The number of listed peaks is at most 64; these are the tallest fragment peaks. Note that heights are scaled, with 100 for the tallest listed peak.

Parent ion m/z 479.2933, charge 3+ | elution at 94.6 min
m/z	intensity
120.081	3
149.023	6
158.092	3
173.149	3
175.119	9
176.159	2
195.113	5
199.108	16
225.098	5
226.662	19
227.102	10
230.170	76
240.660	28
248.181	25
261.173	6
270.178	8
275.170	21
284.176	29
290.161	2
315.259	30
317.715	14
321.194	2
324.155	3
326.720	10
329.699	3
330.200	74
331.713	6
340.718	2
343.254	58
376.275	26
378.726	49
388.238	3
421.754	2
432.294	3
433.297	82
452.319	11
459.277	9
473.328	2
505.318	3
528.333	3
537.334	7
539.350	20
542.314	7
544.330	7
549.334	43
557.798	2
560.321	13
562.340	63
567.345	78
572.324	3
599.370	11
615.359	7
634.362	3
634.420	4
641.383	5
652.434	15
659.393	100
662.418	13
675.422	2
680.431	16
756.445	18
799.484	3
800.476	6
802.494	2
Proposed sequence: [TMT6plex]-IHSLPPEGK[TMT6plex]
P(correct): 99%
Not ruled out: -
Formula: C60[13C]8H112N14[15N]2O17 | Calculated monoisotopic mass: 1434.8600 Da | Precursor mass error: -1.4 ppm | Explained intensity: 81% | Bonds covered: 8 of 8 | Protein's organism: Homo sapiens | Observed mass: 1434.858 Da
What each peak is: 376.275 is y1; 433.297 is y2; 562.340 is y3; 659.393 is y4; 330.200 is y4²⁺; 756.445 is y5; 378.726 is y5²⁺; 343.254 is b1; 240.660 is b2²⁺; 567.345 is b3; 284.176 is b3²⁺; 680.431 is b4; 340.718 is b4²⁺; 544.330 is y3-H2O; 641.383 is y4-H2O; 321.194 is y4-H2O²⁺; 549.334 is b3-H2O; 275.170 is b3-H2O²⁺; 662.418 is b4-H2O; 331.713 is b4-H2O²⁺; 315.259 is a1; 452.319 is a2; 539.350 is a3; 652.434 is a4; 195.113 is internal PP; 199.108 is internal PE-CO; 225.098 is internal HS; 227.102 is internal PE; 324.155 is internal PPE; 230.170 is cleaved tag

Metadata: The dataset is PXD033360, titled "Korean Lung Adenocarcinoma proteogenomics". The specimen is from Homo sapiens. Conditions of this sample: material: lung tissue; clinical group: never-smoker lung adenocarcinoma without EGFR or ALK alteration; extract: tryptic peptides, high-pH reversed-phase fraction, global proteome; fraction: 5. The digest was prepared with trypsin. Run on Q Exactive, fragmented with HCD.